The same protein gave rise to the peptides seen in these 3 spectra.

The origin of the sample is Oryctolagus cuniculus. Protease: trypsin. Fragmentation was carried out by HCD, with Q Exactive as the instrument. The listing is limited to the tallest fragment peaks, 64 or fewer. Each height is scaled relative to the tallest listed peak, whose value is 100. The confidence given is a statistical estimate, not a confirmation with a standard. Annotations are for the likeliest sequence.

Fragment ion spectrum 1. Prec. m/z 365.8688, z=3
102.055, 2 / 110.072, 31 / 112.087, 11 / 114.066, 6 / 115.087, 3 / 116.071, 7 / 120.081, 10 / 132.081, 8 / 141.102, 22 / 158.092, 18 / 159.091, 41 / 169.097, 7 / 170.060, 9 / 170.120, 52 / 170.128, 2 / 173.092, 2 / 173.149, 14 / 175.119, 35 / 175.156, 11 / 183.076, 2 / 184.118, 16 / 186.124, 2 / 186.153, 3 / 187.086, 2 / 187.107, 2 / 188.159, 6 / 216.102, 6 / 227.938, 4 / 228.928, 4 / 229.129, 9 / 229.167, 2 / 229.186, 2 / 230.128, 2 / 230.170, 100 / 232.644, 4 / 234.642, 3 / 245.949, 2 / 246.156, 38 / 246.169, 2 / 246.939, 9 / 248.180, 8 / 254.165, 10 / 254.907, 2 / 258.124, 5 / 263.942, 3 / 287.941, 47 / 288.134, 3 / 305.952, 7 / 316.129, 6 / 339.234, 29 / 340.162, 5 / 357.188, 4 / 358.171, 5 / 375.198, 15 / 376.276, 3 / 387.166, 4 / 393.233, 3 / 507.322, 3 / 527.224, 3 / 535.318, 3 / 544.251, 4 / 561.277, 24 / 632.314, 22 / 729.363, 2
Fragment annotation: [(175.119, "y1 +R"), (246.156, "y2 +A"), (375.198, "y3 +E"), (561.277, "y4 +W"), (632.314, "y5 +A"), (729.363, "y6 +P"), (184.118, "b1++ +[+229.1629]-H"), (232.644, "b2++ +P"), (535.318, "b3 +A"), (158.092, "y1-NH3"), (229.129, "y2-NH3"), (357.188, "y3-H2O"), (358.171, "y3-NH3"), (544.251, "y4-NH3"), (339.234, "a1"), (507.322, "a3"), (141.102, "PA-CO internal"), (169.097, "PA internal"), (230.128, "AW-CO internal"), (258.124, "AW internal"), (288.134, "WE-CO internal"), (316.129, "WE internal"), (387.166, "AWE internal"), (102.055, "imm(E)"), (110.072, "imm(H)"), (112.087, "imm(R-NH3)"), (159.091, "imm(W)"), (230.170, "tag ion")]
Possible peptides:
* [+229.1629]-HPAWEAR (99%)

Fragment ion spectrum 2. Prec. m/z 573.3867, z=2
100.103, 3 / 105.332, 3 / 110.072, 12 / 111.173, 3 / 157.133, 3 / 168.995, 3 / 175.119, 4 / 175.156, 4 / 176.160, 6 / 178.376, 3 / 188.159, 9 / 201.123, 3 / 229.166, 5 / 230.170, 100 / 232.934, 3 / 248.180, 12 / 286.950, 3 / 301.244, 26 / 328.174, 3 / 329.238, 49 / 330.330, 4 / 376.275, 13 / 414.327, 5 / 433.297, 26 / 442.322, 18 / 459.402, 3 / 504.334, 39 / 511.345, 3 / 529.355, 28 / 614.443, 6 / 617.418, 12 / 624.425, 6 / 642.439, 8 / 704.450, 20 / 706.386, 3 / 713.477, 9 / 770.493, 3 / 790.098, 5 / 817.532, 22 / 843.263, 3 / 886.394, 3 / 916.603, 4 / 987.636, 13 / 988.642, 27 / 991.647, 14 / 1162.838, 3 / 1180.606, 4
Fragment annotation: [(376.275, "y1 +K[+229.1629]"), (433.297, "y2 +G"), (504.334, "y3 +A"), (617.418, "y4 +I"), (704.450, "y5 +S"), (817.532, "y6 +L"), (329.238, "b1 +[+229.1629]-V"), (442.322, "b2 +L"), (529.355, "b3 +S"), (642.439, "b4 +I"), (713.477, "b5 +A"), (770.493, "b6 +G"), (511.345, "b3-H2O"), (624.425, "b4-H2O"), (301.244, "a1"), (414.327, "a2"), (614.443, "a4"), (201.123, "LS internal"), (230.170, "tag ion")]
Possible peptides:
* [+229.1629]-VLSIAGK[+229.1629] (99%)

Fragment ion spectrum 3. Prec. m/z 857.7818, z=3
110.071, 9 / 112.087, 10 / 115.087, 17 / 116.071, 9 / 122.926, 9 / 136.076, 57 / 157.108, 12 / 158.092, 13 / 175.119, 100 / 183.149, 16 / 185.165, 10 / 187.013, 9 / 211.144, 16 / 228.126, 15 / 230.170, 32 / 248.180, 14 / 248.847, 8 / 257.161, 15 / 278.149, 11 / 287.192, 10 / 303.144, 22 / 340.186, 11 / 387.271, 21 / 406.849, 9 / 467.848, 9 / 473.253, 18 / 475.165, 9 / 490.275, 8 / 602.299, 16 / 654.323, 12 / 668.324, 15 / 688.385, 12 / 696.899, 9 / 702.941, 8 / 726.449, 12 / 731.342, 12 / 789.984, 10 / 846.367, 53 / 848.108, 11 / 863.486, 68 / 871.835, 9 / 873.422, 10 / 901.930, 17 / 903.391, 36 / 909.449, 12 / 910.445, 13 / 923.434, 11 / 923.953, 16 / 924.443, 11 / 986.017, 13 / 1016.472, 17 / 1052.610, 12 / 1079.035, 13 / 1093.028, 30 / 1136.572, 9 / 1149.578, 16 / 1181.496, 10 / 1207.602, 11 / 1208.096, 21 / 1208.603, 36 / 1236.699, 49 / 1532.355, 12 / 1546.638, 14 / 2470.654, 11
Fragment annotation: [(175.119, "y1 +R"), (387.271, "y3 +LV"), (726.449, "y6 +PLE"), (1052.610, "y10"), (1236.699, "y12 +PS"), (696.899, "y13++ +R"), (863.486, "y16++ +GIY"), (287.192, "b1 +[+229.1629]-G"), (473.253, "b3 +GE"), (602.299, "b4 +E"), (731.342, "b5 +E"), (846.367, "b6 +D"), (903.391, "b7 +G"), (1016.472, "b8 +I"), (668.324, "b10++ +YR"), (923.434, "b16++"), (1093.028, "b19++ +PLE"), (1149.578, "b20++ +L"), (157.108, "y1-H2O"), (158.092, "y1-NH3"), (257.161, "y2-NH3"), (688.385, "y13-NH3++"), (183.149, "PL-CO internal"), (211.144, "PL internal"), (340.186, "PLE internal"), (490.275, "GIYR internal"), (112.087, "imm(R-NH3)"), (136.076, "imm(Y)"), (230.170, "tag ion")]
Possible peptides:
* [+229.1629]-GGEEEDGIYRPSPAGTPLELVR (99%)

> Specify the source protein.
Striated muscle-specific serine/threonine-protein kinase (SPEG, B7NZH2).